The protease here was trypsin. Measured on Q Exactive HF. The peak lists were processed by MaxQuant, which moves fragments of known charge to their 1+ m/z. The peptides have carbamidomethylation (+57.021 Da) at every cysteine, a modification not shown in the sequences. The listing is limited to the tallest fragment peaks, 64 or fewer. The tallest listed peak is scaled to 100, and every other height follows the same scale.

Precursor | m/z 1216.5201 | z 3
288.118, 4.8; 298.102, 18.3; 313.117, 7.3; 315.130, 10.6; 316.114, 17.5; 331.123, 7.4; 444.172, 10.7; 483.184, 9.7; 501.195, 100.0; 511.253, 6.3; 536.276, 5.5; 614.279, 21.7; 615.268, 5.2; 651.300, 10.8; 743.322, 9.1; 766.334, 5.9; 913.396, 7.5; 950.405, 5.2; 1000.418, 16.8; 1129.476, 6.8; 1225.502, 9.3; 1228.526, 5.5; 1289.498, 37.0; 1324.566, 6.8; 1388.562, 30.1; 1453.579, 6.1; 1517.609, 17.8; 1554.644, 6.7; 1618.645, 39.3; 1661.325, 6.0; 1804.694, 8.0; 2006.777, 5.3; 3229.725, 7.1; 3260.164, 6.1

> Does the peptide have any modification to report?
Yes: acetylation on the N-terminus and oxidation on M28.

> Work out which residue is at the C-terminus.
Residue: lysine (K).

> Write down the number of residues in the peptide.
Its length is 31 residues.

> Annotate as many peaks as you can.
501.195 b5
1618.645 y13
1289.498 y10
1388.562 y11
614.279 b6
298.102 b3-H2O
1517.609 y12
316.114 b3
1000.418 y8
651.300 y5
444.172 b4
315.130 internal NEA
483.184 b5-H2O
1225.502 y10-CH4SO
743.322 b7
913.396 y7
331.123 internal DSQ
1324.566 y11-CH4SO
1129.476 y9
766.334 y6
536.276 y4
1228.526 b11
288.118 a3

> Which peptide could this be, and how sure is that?
[Acetyl]-ADSQGLEEINEATIESNWTEVCESFDDM[Oxidation]ELK (confident, 99%)

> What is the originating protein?
ATP-dependent RNA helicase eIF4A (BJF96_g2161, A0A2J8CBQ1), residues 2 to 32.

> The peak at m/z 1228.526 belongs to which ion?
The peak at m/z 1228.526 comes from b11, that is, the first 11 residues (ADSQGLEEINE), charge 1+.